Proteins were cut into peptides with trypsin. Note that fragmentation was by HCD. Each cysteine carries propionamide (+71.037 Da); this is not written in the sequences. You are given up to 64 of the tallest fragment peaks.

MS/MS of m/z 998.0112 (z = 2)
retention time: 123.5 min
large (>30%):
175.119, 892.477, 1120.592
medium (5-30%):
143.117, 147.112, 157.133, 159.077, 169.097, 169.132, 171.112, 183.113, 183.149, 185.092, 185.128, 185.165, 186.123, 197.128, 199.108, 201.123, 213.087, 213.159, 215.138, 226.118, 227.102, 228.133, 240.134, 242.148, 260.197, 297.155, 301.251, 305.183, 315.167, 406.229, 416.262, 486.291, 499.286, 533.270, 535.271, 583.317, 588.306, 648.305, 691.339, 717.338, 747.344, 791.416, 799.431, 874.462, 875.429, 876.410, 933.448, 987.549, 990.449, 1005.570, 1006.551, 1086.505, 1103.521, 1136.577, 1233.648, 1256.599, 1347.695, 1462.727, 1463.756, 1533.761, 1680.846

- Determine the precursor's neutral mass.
  Evaluating 2 × (m/z − 1.00728) gives 1994.008 Da.

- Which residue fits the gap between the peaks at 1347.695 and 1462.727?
  The residue matching the gap of 115.032 is aspartate (D), residue mass 115.027.

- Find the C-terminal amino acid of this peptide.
  K (lysine).

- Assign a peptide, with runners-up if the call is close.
  GKEFADNLDIPFLETSAK
Conf.: almost certain

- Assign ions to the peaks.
  y1 = 147.112 | SA internal = 159.077 | b2-NH3 = 169.097 | b2 = 186.123 | y2-NH3 = 201.123 | NL internal = 228.133 | b3-H2O = 297.155 | y3 = 305.183 | b3 = 315.167 | y4 = 406.229 | b5 = 533.270 | y5 = 535.271 | PFLET internal = 588.306 | b6 = 648.305 | y8-H2O = 874.462 | b8 = 875.429 | y8 = 892.477 | y9-H2O = 987.549 | b9 = 990.449 | y9 = 1005.570 | b10-NH3 = 1086.505 | b10 = 1103.521 | y10 = 1120.592 | y11 = 1233.648 | y12 = 1347.695 | y13 = 1462.727 | y14 = 1533.761 | y15 = 1680.846

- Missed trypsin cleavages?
  Yes; the enzyme missed 1, after K2.

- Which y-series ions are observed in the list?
  y1, y3, y4, y5, y8, y9, y10, y11, y12, y13, y14 and y15.

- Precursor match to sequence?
  Calculated m/z: 998.0071; error: +4.1 ppm.

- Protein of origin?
  Uncharacterized protein (PANT1444_LOCUS11484, A0A7S0HMK3, Phaeocystis antarctica), residues 157 to 174.